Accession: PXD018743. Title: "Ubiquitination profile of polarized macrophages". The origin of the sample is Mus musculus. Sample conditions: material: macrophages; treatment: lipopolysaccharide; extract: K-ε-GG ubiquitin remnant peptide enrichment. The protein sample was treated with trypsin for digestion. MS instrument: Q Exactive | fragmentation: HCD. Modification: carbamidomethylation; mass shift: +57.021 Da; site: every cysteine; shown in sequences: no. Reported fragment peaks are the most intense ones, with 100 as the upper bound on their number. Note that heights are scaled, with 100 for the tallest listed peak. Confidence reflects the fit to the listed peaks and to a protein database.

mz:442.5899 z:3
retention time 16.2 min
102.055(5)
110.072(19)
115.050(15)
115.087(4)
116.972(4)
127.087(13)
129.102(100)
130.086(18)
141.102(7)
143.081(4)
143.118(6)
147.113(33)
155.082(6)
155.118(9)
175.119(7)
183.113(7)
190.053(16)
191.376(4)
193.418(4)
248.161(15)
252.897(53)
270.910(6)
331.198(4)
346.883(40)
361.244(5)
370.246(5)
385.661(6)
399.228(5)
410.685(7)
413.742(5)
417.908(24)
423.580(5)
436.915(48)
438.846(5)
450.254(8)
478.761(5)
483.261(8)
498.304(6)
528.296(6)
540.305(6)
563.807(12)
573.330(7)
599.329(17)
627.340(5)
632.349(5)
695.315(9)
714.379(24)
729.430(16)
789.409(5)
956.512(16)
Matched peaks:
Imm-E	102.055
Imm-H	110.072
b3-18^2	127.087
y1-18	129.102
y1-17	130.086
y1	147.113
b2-17	183.113
y2	248.161
y3	361.244
b4	370.246
precursor-17^3	436.915
y7^2	478.761
b8^2	483.261
y4	498.304
y8^2	528.296
y9^2	563.807
y10^2	599.329
y5	627.340
y6	714.379
y7	956.512
Best candidate: KAAVK[GG]SEHITK
Confidence: 99%
Molecular formula: C57H100N18O18
Mass error: +1.2 ppm
Intensity explained: 55%
Cleavages seen: 10 of 10
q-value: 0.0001
Protein's organism: Mus musculus